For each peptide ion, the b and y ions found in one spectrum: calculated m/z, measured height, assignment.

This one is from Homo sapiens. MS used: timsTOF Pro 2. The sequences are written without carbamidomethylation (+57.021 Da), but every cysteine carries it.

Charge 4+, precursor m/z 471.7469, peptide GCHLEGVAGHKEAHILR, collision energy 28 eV
288.203|314 (y_2)
355.118|236 (b_3)
401.287|494 (y_3)
433.764|550 (y_7^2)
502.293|449 (y_8^2)
530.804|999 (y_9^2)
538.346|292 (y_4)
566.323|539 (y_10^2)
597.245|123 (b_5)
609.383|606 (y_5)
654.266|449 (b_6)
738.426|752 (y_6)
866.521|382 (y_7)

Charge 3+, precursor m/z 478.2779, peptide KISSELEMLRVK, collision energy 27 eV
323.707|387 (y_5^2)
329.218|287 (b_3)
402.282|496 (y_3)
515.366|899 (y_4)
545.293|627 (b_5)
594.326|612 (b_10^2)
596.324|209 (y_10^2)
646.407|999 (y_5)
658.377|77 (b_6)
775.449|77 (y_6)
787.420|201 (b_7)
888.534|325 (y_7)
1017.576|163 (y_8)
1104.608|287 (y_9)

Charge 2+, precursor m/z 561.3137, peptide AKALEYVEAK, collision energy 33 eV
200.139|943 (b_2)
218.150|999 (y_2)
271.176|666 (b_3)
347.193|481 (y_3)
384.261|389 (b_4)
446.261|426 (y_4)
609.324|980 (y_5)
676.366|518 (b_6)
738.367|814 (y_6)
775.435|204 (b_7)
851.451|185 (y_7)
904.477|222 (b_8)
922.488|962 (y_8)

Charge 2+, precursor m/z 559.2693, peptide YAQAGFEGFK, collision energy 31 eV
294.181|85 (y_2)
351.203|627 (y_3)
363.166|194 (b_3)
434.203|434 (b_4)
480.245|302 (y_4)
627.314|325 (y_5)
638.293|170 (b_6)
684.335|550 (y_6)
755.372|999 (y_7)
883.431|279 (y_8)
954.468|589 (y_9)

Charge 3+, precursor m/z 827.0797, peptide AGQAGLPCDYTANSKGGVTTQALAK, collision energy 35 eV
328.162|710 (b_4)
385.183|734 (b_5)
498.267|999 (b_6)
732.425|578 (y_7)
942.960|241 (y_18^2)
991.486|722 (y_19^2)
1048.028|457 (y_20^2)
1076.539|855 (y_21^2)
1112.057|541 (y_22^2)

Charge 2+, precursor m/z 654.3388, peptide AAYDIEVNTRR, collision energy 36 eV
331.220|185 (y_2)
421.172|426 (b_4)
432.268|518 (y_3)
534.256|740 (b_5)
546.311|389 (y_4)
645.379|647 (y_5)
663.298|574 (b_6)
774.422|185 (y_6)
887.506|629 (y_7)
1002.533|814 (y_8)
1133.559|999 (b_10)
1165.596|555 (y_9)